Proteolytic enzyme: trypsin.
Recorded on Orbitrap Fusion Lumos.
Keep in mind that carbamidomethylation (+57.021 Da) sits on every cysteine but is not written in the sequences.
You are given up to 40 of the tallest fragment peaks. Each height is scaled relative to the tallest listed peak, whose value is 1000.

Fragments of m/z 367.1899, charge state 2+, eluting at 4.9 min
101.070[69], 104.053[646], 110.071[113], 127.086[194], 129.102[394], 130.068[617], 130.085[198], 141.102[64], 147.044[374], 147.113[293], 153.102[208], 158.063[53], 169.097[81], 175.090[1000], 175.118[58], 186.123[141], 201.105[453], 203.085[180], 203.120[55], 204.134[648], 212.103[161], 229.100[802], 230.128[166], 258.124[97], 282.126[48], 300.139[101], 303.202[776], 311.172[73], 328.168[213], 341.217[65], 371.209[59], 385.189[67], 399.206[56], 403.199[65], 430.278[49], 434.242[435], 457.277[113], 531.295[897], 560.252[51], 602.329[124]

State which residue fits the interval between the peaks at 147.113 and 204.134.
A gap of 57.021 fits glycine (G), residue mass 57.021.

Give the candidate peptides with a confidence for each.
* MAPMVGK [0.99]

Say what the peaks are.
147.113 is y1, 204.134 is y2, 303.202 is y3, 434.242 is y4, 531.295 is y5, 602.329 is y6, 203.085 is b2, 300.139 is b3, 129.102 is y1-H2O, 130.085 is y1-NH3, 186.123 is y2-H2O, 282.126 is b3-H2O, 175.090 is a2, 141.102 is internal AP-CO, 169.097 is internal AP, 201.105 is internal PM-CO, 229.100 is internal PM, 328.168 is internal PMV, 385.189 is internal PMVG, 399.206 is internal APMV, 104.053 is immonium M

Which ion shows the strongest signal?
At m/z 175.090: a2, corresponding to the first 2 residues (MA), charge 1+, minus CO.

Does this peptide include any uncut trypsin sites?
No missed cleavages.

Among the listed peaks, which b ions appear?
b2 and b3.